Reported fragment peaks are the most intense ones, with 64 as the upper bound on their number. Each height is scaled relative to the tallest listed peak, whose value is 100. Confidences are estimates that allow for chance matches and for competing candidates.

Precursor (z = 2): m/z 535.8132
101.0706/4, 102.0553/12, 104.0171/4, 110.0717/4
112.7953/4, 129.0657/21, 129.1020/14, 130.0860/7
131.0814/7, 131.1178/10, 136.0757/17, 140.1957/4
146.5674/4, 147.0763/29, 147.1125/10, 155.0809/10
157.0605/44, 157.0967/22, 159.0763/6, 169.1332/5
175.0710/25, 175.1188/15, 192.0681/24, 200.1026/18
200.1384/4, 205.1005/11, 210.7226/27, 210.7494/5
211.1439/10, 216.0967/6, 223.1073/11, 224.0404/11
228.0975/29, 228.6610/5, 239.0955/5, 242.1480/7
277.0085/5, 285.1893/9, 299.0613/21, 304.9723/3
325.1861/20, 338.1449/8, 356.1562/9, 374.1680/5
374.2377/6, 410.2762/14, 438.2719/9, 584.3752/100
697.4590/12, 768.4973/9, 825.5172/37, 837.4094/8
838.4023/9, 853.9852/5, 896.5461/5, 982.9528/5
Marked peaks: 147.11 = y1 | 374.24 = y3 | 584.38 = y5 | 697.46 = y6 | 768.50 = y7 | 825.52 = y8 | 896.55 = y9 | 175.07 = b2 | 374.17 = b5 | 129.10 = y1-H2O | 130.09 = y1-NH3 | 157.06 = b2-H2O | 228.10 = b3-H2O | 356.16 = b5-H2O | 147.08 = a2 | 101.07 = internal-AG-CO | 129.07 = internal-AG | 131.08 = internal-SA-CO | 159.08 = internal-SA | 200.10 = internal-AGA | 211.14 = internal-LP | 216.10 = internal-SAG | 242.15 = internal-GAL | 325.19 = internal-PLN | 438.27 = internal-LPLN
Putative IDs:
1) SSAGALPLNIK (prob. 99%)
Elemental formula: C47H83N13O15
Monoisotopic mass: 1069.6132 Da
Intensity explained: 60%
Bond coverage: 7 of 10
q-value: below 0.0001
Source protein: L-cystine uptake protein TcyP (tcyP, P54596)

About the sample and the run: The sample derives from Bacillus subtilis subsp. subtilis str. 168. Conditions of this sample: strain: 168. Digestion was done with trypsin. Instrument: Q Exactive.